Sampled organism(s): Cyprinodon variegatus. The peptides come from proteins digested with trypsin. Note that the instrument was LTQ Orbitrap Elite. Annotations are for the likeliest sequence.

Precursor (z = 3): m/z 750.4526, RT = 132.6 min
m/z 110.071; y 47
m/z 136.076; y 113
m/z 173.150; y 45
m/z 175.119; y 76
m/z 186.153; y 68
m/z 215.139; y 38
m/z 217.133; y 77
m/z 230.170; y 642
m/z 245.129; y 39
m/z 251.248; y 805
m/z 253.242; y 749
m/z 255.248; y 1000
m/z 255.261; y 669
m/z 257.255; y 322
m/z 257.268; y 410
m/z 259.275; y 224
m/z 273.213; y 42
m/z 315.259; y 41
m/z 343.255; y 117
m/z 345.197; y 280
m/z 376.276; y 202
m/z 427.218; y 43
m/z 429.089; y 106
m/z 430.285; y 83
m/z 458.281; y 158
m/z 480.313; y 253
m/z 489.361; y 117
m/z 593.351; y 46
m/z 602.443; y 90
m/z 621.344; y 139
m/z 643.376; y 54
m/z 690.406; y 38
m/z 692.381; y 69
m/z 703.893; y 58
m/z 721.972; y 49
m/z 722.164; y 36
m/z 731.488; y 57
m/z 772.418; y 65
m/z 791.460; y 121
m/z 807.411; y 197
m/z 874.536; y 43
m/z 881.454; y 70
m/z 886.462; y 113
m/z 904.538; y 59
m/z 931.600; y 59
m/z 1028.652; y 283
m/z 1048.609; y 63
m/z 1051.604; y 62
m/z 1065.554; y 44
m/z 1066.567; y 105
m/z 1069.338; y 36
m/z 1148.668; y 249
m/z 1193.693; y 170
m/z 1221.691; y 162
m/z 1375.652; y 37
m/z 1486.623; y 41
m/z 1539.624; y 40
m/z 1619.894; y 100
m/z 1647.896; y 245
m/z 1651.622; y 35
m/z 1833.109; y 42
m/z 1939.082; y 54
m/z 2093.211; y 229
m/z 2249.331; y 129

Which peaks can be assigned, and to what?
y1 at 376.276, y2 at 489.361, y3 at 602.443, y4 at 731.488, y6 at 931.600, y7 at 1028.652, y9²⁺ at 721.972, b1 at 345.197, b2 at 458.281, b3 at 621.344, b4 at 692.381, b5 at 807.411, b7 at 1221.691, b11 at 1647.896, a2 at 430.285, a3 at 593.351, a7 at 1193.693, a11 at 1619.894, precursor at 2249.331, internal-PSLE at 427.218, Y immonium at 136.076, tag ion at 230.170

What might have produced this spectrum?
[TMT6plex]-DLYADGK[TMT6plex]PSLELLK[TMT6plex] (prob. 99%)
Further peaks fit a co-eluting peptide: [TMT6plex]-IHYENNTPFLTITSITR, charge 3, m/z 750.41; its peaks: y1 at 175.119, b2 at 480.313, b3 at 643.376, b4 at 772.418, y7 at 791.460, b5 at 886.462, y10 at 1148.668